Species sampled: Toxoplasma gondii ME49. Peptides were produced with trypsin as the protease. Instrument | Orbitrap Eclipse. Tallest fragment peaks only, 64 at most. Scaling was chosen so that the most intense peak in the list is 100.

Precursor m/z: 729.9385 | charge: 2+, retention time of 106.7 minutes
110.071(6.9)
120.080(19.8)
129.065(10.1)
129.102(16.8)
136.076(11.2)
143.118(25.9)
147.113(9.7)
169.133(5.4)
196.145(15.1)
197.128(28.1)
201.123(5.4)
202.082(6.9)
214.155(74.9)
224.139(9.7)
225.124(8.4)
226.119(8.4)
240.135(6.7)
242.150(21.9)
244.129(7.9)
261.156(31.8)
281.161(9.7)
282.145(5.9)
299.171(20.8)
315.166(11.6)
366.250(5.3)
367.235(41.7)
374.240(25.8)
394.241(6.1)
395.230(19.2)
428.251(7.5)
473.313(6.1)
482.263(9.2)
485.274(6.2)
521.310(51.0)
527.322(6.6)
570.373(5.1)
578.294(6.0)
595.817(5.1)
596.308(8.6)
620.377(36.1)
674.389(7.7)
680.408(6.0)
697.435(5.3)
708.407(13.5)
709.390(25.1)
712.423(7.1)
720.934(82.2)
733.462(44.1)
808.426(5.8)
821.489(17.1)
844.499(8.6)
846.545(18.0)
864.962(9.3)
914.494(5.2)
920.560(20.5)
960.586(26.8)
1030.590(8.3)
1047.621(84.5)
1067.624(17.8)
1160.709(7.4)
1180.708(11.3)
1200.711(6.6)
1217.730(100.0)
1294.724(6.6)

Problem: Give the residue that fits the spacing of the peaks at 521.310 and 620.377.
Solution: The peaks are 99.067 apart, matching valine (V) with residue mass 99.068.

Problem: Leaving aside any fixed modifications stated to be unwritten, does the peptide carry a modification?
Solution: No modification to report.

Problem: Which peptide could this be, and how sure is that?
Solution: QIGISNIIVFLNK (99%)

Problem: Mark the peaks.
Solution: [(120.080, "Imm-F"), (129.102, "y1-H2O"), (147.113, "y1"), (201.123, "internal IS"), (202.082, "internal SN"), (214.155, "a2"), (224.139, "b2-H2O"), (225.124, "b2-NH3"), (242.150, "b2"), (244.129, "y2-NH3"), (261.156, "y2"), (281.161, "b3-H2O"), (282.145, "b3-NH3"), (299.171, "b3"), (315.166, "internal ISN"), (367.235, "y6 2+"), (374.240, "y3"), (394.241, "b4-H2O"), (395.230, "b4-NH3"), (428.251, "internal ISNI"), (473.313, "internal IIVF"), (482.263, "b5-NH3"), (521.310, "y4"), (596.308, "b6-NH3"), (620.377, "y5"), (708.407, "b7-H2O"), (709.390, "b7-NH3"), (720.934, "prec-H2O 2+"), (733.462, "y6"), (821.489, "b8-H2O"), (846.545, "y7"), (920.560, "b9-H2O"), (960.586, "y8"), (1030.590, "y9-NH3"), (1047.621, "y9"), (1067.624, "b10-H2O"), (1160.709, "y10"), (1180.708, "b11-H2O"), (1217.730, "y11")]

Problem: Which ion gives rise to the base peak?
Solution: At m/z 1217.730 the ion is y11, which denotes the last 11 residues (GISNIIVFLNK), charge 1+.

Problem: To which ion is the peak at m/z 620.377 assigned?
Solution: At m/z 620.377 the ion is y5, which denotes the last 5 residues (VFLNK), charge 1+.